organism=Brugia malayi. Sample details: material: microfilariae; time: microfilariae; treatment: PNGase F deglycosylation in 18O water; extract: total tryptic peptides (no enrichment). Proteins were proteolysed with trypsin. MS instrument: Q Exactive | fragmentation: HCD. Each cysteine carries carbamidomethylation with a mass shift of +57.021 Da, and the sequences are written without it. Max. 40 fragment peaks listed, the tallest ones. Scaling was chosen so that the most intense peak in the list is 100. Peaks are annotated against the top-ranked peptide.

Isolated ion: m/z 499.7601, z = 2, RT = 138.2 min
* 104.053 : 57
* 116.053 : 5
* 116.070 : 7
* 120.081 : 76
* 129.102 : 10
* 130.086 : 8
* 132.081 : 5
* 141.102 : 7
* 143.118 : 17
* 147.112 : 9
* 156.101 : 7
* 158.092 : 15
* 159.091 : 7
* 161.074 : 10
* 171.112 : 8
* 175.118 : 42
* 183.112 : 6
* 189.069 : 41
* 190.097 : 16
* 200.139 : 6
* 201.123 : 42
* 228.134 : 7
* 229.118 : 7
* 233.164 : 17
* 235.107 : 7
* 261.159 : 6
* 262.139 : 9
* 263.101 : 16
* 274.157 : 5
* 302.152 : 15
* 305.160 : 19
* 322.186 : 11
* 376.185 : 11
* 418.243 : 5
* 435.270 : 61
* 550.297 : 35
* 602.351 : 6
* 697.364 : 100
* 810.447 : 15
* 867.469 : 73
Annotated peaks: imm M 104.053 | imm F 120.081 | int. GI-28 143.118 | y1-17 158.092 | a2 161.074 | int. GI 171.112 | y1 175.118 | b2 189.069 | int. DL-28 201.123 | int. DL 229.118 | int. IF-28 233.164 | int. FD-28 235.107 | int. IF 261.159 | int. FD 263.101 | a3 274.157 | b3 302.152 | y2-17 305.160 | y2 322.186 | int. IFD 376.185 | y3-17 418.243 | y3 435.270 | y4 550.297 | y5 697.364 | y6 810.447 | y7 867.469
Match: MGIFDLFR
Confidence: very high
Next best: n/a
Calculated monoisotopic mass: 997.5055 Da | Precursor mass error: +0.1 ppm | Matched intensity: 86%